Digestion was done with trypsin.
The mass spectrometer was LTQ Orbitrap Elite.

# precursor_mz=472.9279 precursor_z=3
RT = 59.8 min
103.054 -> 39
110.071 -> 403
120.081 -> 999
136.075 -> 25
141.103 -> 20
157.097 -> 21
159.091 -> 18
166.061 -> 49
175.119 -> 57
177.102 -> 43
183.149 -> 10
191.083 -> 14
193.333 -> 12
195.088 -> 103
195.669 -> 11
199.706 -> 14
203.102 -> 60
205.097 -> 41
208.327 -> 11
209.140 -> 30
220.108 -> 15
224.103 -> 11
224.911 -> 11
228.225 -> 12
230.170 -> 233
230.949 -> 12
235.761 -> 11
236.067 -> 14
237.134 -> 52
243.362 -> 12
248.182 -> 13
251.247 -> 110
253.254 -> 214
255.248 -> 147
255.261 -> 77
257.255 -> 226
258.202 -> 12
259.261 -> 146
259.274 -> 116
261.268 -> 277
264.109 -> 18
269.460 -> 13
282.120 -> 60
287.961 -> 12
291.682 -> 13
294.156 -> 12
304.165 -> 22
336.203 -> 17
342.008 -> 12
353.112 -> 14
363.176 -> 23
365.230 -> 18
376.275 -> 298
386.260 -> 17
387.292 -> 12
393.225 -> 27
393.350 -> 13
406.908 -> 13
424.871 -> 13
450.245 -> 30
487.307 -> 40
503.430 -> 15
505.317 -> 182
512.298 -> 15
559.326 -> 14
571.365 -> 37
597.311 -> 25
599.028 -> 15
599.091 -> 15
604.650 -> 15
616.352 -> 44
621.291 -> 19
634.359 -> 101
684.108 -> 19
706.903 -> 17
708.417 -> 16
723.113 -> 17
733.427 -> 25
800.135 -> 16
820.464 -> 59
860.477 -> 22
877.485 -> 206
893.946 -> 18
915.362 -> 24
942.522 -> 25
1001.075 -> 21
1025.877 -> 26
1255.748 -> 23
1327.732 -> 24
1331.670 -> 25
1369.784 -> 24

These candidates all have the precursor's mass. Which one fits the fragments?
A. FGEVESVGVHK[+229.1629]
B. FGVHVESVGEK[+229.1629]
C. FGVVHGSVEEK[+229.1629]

C
Tally of matched b and y ions: 2 for A, 5 for B and 9 for C.

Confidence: very strong
Annotation: 110.071 -> imm(H), 120.081 -> imm(F), 157.097 -> GV internal, 177.102 -> a2+, 195.088 -> HG internal, 205.097 -> b2+, 209.140 -> VH-CO internal, 230.170 -> whole tag, 237.134 -> VH internal, 264.109 -> HGS-H2O internal, 282.120 -> HGS internal, 294.156 -> VHG internal, 304.165 -> b3+, 336.203 -> VVH internal, 376.275 -> y1+, 393.225 -> GVVH internal, 487.307 -> y2-H2O+, 505.317 -> y2+, 597.311 -> b6+, 616.352 -> y3-H2O+, 634.359 -> y3+, 733.427 -> y4+, 820.464 -> y5+, 877.485 -> y6+